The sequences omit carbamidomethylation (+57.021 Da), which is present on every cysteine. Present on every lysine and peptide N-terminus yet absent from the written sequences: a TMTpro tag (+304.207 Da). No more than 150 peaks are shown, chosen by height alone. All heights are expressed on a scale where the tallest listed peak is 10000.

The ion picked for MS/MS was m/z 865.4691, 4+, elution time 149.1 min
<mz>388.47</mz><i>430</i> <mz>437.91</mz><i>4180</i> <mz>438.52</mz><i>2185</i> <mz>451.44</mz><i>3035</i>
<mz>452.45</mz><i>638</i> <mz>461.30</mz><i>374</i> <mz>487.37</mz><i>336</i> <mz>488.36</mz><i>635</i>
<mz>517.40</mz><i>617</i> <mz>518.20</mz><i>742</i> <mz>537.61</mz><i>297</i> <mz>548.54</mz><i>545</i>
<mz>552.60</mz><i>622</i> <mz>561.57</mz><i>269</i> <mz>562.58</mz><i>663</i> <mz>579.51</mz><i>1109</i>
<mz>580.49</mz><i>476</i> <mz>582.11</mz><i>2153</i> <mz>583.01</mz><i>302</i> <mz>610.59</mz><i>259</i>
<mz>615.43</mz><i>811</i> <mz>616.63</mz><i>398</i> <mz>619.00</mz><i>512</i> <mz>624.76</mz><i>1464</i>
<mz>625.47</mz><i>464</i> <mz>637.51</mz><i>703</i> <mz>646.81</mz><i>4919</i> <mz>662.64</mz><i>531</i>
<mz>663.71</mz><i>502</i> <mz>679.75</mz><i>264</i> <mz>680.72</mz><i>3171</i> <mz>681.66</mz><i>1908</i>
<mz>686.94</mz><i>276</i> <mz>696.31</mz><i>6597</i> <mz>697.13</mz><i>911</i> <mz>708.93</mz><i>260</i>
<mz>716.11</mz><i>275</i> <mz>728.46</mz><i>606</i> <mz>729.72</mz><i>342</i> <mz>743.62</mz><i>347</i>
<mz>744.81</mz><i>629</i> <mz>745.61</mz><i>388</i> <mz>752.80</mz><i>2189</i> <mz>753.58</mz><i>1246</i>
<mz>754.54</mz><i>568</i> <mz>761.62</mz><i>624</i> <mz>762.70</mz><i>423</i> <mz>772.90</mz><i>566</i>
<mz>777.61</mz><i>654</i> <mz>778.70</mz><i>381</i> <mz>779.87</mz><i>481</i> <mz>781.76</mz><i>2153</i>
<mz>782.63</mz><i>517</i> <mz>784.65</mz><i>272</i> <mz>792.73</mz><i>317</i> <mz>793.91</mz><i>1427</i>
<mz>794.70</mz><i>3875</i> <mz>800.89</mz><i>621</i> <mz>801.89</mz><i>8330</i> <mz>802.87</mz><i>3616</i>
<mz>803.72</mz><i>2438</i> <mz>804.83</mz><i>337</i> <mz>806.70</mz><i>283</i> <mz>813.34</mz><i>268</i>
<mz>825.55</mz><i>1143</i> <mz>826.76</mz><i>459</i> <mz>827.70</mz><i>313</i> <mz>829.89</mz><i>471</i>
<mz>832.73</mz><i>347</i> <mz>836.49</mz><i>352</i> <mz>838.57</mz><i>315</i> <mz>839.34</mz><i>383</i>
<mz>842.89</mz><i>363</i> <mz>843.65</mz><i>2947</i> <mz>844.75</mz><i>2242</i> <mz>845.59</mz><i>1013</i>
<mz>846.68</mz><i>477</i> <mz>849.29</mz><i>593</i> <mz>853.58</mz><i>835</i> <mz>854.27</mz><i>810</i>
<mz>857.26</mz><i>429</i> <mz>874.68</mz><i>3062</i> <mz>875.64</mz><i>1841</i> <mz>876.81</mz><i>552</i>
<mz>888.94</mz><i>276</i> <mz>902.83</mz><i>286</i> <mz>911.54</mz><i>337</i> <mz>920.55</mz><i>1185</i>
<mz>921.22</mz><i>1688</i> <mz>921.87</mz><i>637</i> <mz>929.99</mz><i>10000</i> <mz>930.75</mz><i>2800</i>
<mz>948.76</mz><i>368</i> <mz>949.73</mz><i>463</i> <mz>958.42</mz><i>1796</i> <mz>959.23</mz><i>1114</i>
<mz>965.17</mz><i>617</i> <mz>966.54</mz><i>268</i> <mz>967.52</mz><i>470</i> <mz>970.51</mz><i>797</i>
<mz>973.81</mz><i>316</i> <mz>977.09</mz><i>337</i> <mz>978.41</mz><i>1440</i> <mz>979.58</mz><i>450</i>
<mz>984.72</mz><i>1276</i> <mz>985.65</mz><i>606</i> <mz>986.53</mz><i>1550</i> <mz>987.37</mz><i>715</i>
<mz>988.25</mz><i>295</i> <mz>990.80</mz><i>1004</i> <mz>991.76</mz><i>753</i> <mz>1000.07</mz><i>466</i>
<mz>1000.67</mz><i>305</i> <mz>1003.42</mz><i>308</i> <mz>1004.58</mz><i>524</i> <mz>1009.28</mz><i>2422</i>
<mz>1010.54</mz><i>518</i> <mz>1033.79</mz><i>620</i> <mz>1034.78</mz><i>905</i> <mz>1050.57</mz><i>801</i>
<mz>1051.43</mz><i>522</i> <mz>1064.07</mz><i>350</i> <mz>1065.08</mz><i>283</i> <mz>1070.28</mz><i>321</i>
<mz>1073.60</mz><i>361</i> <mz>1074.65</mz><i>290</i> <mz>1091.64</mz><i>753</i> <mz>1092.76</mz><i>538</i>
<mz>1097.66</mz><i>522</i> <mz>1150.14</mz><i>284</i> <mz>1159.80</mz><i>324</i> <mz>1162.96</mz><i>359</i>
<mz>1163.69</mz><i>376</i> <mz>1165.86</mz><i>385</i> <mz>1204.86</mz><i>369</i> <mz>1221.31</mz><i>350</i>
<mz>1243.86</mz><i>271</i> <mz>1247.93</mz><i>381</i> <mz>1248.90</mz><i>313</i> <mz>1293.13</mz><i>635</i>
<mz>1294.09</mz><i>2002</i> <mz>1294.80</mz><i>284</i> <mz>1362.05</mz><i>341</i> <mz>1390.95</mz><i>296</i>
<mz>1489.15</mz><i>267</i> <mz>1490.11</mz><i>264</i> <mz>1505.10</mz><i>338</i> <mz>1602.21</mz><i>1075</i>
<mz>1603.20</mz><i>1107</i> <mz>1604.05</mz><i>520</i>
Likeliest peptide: EDLVLPEFLQLPAQGPSSEETPPQTK
Estimated probability: 99%
Close rivals: -
Explained intensity: 23%
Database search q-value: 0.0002
Source protein: Regulator of G-protein signaling 14 (RGS14, O43566)
Measured neutral mass: 3457.847 Da
Order taken from the database: E1-V4, L5-F8, L9-L11, P12-Q14, P16-P22
Assignments:
801.89 b11²⁺
437.91 y5²⁺ or b5²⁺
680.72 y3
874.68 y5 or b5
451.44 y1
781.76 y12²⁺
624.76 b8²⁺
978.41 b15²⁺
920.55 y15-H2O²⁺
1603.20 b11 iso1
1602.21 b11
777.61 y4
452.45 y1 iso1
761.62 b4
552.60 y2
1247.93 b8
778.70 y4 iso1
1248.90 b8 iso1

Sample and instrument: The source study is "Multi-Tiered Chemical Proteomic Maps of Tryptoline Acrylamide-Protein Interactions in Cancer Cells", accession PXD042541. The material is from Homo sapiens. Experimental condition: strain: Ramos; material: cells. The enzyme used for digestion was trypsin. The experiment used CID for fragmentation. Fragment m/z values are accurate only to about 0.5.